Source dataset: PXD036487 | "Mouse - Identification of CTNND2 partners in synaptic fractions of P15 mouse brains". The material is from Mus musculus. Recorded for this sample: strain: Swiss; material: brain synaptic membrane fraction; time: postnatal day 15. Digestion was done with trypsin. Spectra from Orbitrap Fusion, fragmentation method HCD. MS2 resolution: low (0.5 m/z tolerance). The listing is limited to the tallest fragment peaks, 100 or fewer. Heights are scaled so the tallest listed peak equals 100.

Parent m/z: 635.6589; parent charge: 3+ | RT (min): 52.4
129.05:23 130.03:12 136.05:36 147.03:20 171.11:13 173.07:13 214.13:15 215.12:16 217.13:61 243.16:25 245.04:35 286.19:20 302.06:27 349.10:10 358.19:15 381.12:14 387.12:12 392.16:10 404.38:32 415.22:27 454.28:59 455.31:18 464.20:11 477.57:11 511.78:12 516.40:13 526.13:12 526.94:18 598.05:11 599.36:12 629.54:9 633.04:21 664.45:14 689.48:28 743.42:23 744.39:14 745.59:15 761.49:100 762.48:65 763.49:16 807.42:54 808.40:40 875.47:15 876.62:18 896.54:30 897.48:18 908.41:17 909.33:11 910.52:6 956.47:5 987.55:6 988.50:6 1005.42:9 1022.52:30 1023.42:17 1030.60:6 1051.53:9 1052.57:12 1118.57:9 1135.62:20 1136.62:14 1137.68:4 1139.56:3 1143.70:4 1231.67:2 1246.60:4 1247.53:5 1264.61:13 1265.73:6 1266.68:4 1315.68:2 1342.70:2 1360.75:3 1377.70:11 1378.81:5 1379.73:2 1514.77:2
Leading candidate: IGDEILEINGETTKNMK, very strong, 99%
PTMs: none; Elemental formula: C80H137N21O30S; Calculated mass: 1903.9561 Da; Precursor error: -0.6 ppm; Matched intensity: 28%; Bonds covered: 11 of 16; Species: Mus musculus
Ions assigned:
1022.52: y9
896.54: y16²⁺
689.48: y12²⁺
415.22: b4
129.05: y1-H2O
633.04: y11²⁺
147.03: y1
286.19: b3
1135.62: y10
908.41: y8
1023.42: y9+i
1136.62: y10+i
171.11: b2
1264.61: y11
511.78: y9²⁺
598.05: y16³⁺
1377.70: y12
909.33: y8+i
392.16: y3
1118.57: y10-NH3
1265.73: y11+i
1247.53: y11-NH3
1378.81: y12+i
1246.60: y11-H2O
1360.75: y12-NH3